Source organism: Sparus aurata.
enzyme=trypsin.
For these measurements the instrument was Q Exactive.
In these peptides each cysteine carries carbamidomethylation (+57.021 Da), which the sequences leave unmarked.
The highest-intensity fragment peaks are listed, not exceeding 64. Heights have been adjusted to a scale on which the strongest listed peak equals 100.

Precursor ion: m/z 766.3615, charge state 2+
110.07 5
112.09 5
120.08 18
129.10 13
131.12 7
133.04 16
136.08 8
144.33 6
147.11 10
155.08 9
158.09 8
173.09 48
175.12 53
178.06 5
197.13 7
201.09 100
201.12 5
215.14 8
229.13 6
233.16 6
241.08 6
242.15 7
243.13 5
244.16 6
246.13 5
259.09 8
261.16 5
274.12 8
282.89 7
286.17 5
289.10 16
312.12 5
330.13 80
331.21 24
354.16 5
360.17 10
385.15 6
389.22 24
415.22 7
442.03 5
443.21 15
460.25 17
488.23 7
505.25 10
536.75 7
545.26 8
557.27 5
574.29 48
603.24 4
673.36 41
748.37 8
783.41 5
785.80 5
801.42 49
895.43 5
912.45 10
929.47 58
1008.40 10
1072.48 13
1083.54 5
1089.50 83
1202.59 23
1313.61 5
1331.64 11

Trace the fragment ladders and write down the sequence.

The neutral mass of the precursor (m/z 766.3615, 2+) is 1530.708 Da.

y series, C-terminal end first, starting from the mass of water plus a proton (19.018):
y1 175.12: +156.10 = R
y? 331.21: +156.09 = a mass that would fit R, or G + V
y? 460.25: +129.04 = E
y? 574.29: +114.04 = N
y? 673.36: +99.07 = V
y? 801.42: +128.06 = Q
y? 929.47: +128.05 = Q
y? 1089.50: +160.03 = C(+57.02)
y? 1202.59: +113.09 = L/I
y? 1331.64: +129.05 = E
Remainder from the last y ion to MH+: 200.08 = a mass that would fit A + E

Series: b; read from: N-terminus; start: a proton (1.007):
b2 201.09: +200.08 = a mass that would fit A + E
b3 330.13: +129.04 = E
b4 443.21: +113.08 = L/I
b5 603.24: +160.03 = C(+57.02)

The steps fix {200.08}ELCQQVNE{156.09}R, where a mass stands for residues that they leave open. L stands for leucine or isoleucine, which have the same mass.

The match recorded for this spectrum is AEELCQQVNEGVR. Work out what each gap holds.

Gap 200.08 -> AE (200.080)
Gap 156.09 -> GV (156.090)
Peptide mass: 1530.710 Da (calculated).

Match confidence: very high
Ions assigned: b2 = 201.09, y9 = 1089.50, b3 = 330.13, y8 = 929.47, y1 = 175.12, y7 = 801.42, a2 = 173.09, y5 = 574.29, y6 = 673.36, y3 = 331.21, y10 = 1202.59, y4 = 460.25, imm. C(cam) = 133.04, CQ internal = 289.10, b4 = 443.21, y11 = 1331.64, y8-NH3 = 912.45, EE internal = 259.09, y1-NH3 = 158.09, LC internal = 274.12, y9++ = 545.26, EL-CO internal = 215.14, y9-NH3++ = 536.75, a4 = 415.22, EE-H2O internal = 241.08, LC-CO internal = 246.13, y7-H2O = 783.41, b3-H2O = 312.12, imm. R-NH3 = 112.09, y5-NH3 = 557.27, EL internal = 243.13, y11-H2O = 1313.61, b5 = 603.24